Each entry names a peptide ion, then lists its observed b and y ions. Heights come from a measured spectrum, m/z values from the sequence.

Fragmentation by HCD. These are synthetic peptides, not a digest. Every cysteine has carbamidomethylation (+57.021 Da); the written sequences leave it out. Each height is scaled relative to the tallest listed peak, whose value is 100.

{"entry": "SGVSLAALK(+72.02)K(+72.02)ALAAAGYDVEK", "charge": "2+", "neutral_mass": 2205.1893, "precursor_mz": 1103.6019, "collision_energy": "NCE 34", "productMz": [145.061, 147.113, 244.129, 276.155, 331.161, 375.224, 444.245, 490.251, 515.282, 586.320, 653.314, 699.404, 710.336, 781.373, 852.410, 899.520, 923.447, 1036.531, 1099.636, 1107.568, 1170.673, 1307.684, 1507.800, 1620.884, 1691.921, 1762.958], "ab": [4.96, 15.21, 21.03, 20.81, 18.74, 26.88, 15.43, 35.38, 24.65, 32.67, 20.06, 18.55, 77.20, 77.59, 81.49, 14.39, 74.95, 59.77, 10.06, 100.00, 9.02, 84.62, 52.05, 26.17, 26.00, 13.89], "assignment": ["b2", "y1", "b3", "y2", "b4", "y3", "b5", "y4", "b6", "b7", "y5", "b8", "y6", "y7", "y8", "b9", "y9", "y10", "b10", "y11", "b11", "y12", "y13", "y14", "y15", "y16"]}

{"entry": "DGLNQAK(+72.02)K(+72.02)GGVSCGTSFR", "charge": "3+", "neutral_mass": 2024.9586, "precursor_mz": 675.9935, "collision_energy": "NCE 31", "productMz": [173.056, 175.119, 286.140, 400.183, 409.219, 485.724, 500.259, 510.267, 528.770, 567.289, 599.278, 650.331, 799.394, 813.899, 852.896, 870.920, 955.973, 970.441, 999.511, 1027.463, 1113.553], "ab": [7.48, 60.45, 29.88, 29.93, 20.18, 28.05, 9.06, 8.27, 6.96, 100.00, 36.33, 6.57, 27.15, 4.26, 6.43, 2.08, 12.42, 24.34, 18.25, 33.98, 3.06], "assignment": ["b2", "y1", "b3", "b4", "y3", "y9++", "b8++", "y4", "b9++", "y5", "b6", "b12++", "b7", "y14++", "b16++", "y15++", "y17++", "y9", "b8", "y10", "b10"]}

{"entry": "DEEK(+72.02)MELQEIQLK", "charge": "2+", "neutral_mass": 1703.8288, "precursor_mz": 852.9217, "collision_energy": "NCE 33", "productMz": [147.113, 245.077, 260.197, 374.119, 388.255, 501.340, 574.235, 630.382, 705.276, 758.441, 834.319, 871.525, 947.403, 1000.567, 1131.608, 1204.504, 1331.724, 1460.766], "ab": [30.47, 59.81, 31.59, 28.49, 45.36, 34.55, 42.53, 36.62, 6.51, 36.47, 7.35, 60.55, 6.61, 74.56, 100.00, 4.99, 13.46, 5.43], "assignment": ["y1", "b2", "y2", "b3", "y3", "y4", "b4", "y5", "b5", "y6", "b6", "y7", "b7", "y8", "y9", "b9", "y10", "y11"]}

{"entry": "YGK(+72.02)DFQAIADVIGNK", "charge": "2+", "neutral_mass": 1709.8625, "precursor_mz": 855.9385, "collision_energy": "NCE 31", "productMz": [147.113, 261.156, 318.177, 421.208, 431.261, 530.330, 536.235, 645.357, 716.394, 774.407, 829.478, 900.515, 1028.573, 1175.642, 1290.669], "ab": [100.00, 18.81, 48.19, 16.02, 55.42, 21.36, 29.79, 6.53, 35.50, 3.58, 19.80, 31.93, 14.33, 5.26, 14.99], "assignment": ["y1", "y2", "y3", "b3", "y4", "y5", "b4", "y6", "y7", "y14++", "y8", "y9", "y10", "y11", "y12"]}

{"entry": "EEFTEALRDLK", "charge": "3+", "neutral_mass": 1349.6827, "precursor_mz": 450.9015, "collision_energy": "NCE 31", "productMz": [147.113, 259.092, 260.197, 322.708, 358.227, 375.224, 422.748, 473.272, 531.325, 546.806, 611.327, 644.409, 715.446, 844.489, 945.536], "ab": [70.12, 11.21, 100.00, 3.63, 11.80, 2.75, 39.65, 87.55, 4.74, 47.31, 2.88, 11.47, 24.24, 15.27, 5.93], "assignment": ["y1", "b2", "y2", "y5++", "y6++", "y3", "y7++", "y8++", "y4", "y9++", "y10++", "y5", "y6", "y7", "y8"]}

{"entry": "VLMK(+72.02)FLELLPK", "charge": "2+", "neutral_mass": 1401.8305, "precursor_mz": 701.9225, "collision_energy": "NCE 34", "productMz": [147.113, 213.160, 244.166, 344.200, 357.250, 470.334, 530.326, 544.316, 595.846, 599.376, 712.460, 859.529, 1059.645, 1190.685], "ab": [27.10, 46.24, 100.00, 3.17, 13.88, 10.16, 5.26, 6.32, 4.26, 13.17, 21.64, 43.41, 20.30, 26.20], "assignment": ["y1", "b2", "y2", "b3", "y3", "y4", "y8++", "b4", "y9++", "y5", "y6", "y7", "y8", "y9"]}

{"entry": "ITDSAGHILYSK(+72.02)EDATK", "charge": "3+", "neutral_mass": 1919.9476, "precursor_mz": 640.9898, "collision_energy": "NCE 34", "productMz": [147.113, 215.139, 248.160, 319.198, 330.166, 341.661, 398.203, 417.198, 425.711, 434.225, 545.257, 563.267, 682.315, 688.856, 717.367, 752.886, 763.383, 795.400, 796.402, 850.415, 853.915, 904.439, 908.484, 1013.479, 1071.547, 1126.563, 1158.579, 1239.647, 1376.706, 1433.727], "ab": [20.23, 34.42, 22.67, 23.79, 4.13, 1.58, 2.56, 5.76, 2.79, 26.12, 6.67, 22.07, 37.96, 15.50, 8.99, 4.11, 16.39, 20.35, 26.42, 47.71, 27.76, 44.70, 4.39, 62.45, 2.26, 100.00, 2.11, 49.88, 6.62, 6.96], "assignment": ["y1", "b2", "y2", "y3", "b3", "b7++", "b8++", "b4", "y7++", "y4", "b6", "y5", "b7", "y11++", "y12++", "y13++", "y6", "b8", "y14++", "y7", "y15++", "y16++", "b9", "y8", "b10", "y9", "b11", "y10", "y11", "y12"]}

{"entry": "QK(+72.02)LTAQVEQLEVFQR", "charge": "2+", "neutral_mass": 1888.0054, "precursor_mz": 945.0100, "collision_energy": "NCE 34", "productMz": [175.119, 303.178, 329.182, 442.266, 450.246, 543.314, 549.314, 614.351, 678.357, 742.409, 791.441, 919.500, 1048.542, 1147.611, 1275.669, 1346.706, 1447.754, 1560.838], "ab": [57.76, 14.05, 80.66, 34.45, 40.31, 6.72, 40.82, 6.03, 27.12, 5.67, 27.42, 52.54, 85.69, 67.33, 63.18, 66.21, 100.00, 61.57], "assignment": ["y1", "y2", "b2", "b3", "y3", "b4", "y4", "b5", "y5", "b6", "y6", "y7", "y8", "y9", "y10", "y11", "y12", "y13"]}

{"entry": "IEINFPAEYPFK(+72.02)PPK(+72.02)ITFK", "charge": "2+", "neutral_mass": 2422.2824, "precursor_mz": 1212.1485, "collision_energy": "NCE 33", "productMz": [147.113, 243.134, 294.181, 356.218, 395.229, 470.261, 508.313, 617.329, 673.890, 708.429, 714.382, 755.421, 785.419, 805.482, 902.535, 903.987, 914.462, 1077.525, 1102.651, 1174.578, 1249.719, 1346.772, 1509.835, 1521.762, 1638.878, 1709.915, 1806.968, 1954.036], "ab": [1.60, 19.20, 1.86, 4.31, 13.83, 4.90, 17.13, 6.05, 1.84, 3.58, 0.57, 0.49, 0.42, 7.26, 100.00, 0.55, 1.31, 1.45, 7.38, 0.15, 1.71, 23.65, 5.57, 0.14, 1.04, 0.76, 6.11, 0.20], "assignment": ["y1", "b2", "y2", "b3", "y3", "b4", "y4", "b5", "y10++", "y5", "b6", "y11++", "b7", "y6", "y7", "y14++", "b8", "b9", "y8", "b10", "y9", "y10", "y11", "b12", "y12", "y13", "y14", "y15"]}

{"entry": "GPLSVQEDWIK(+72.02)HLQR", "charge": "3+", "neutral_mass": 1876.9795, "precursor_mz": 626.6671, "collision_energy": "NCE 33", "productMz": [155.081, 175.119, 268.166, 303.178, 355.198, 416.262, 454.266, 553.320, 712.868, 753.437, 762.402, 805.918, 862.460, 1052.600, 1167.627, 1296.670], "ab": [50.93, 100.00, 10.29, 7.82, 9.39, 15.41, 6.57, 30.74, 10.60, 39.58, 10.62, 22.50, 46.46, 25.83, 16.76, 13.55], "assignment": ["b2", "y1", "b3", "y2", "b4", "y3", "b5", "y4", "y10++", "y5", "y11++", "y12++", "y13++", "y7", "y8", "y9"]}

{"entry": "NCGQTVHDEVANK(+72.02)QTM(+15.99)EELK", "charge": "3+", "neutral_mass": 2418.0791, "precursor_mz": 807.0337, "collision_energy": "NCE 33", "productMz": [147.113, 260.197, 332.102, 665.317, 766.365, 894.424, 1094.540, 1208.583, 1279.620], "ab": [97.80, 45.61, 80.27, 27.20, 100.00, 51.17, 42.90, 39.23, 46.56], "assignment": ["y1", "y2", "b3", "y5", "y6", "y7", "y8", "y9", "y10"]}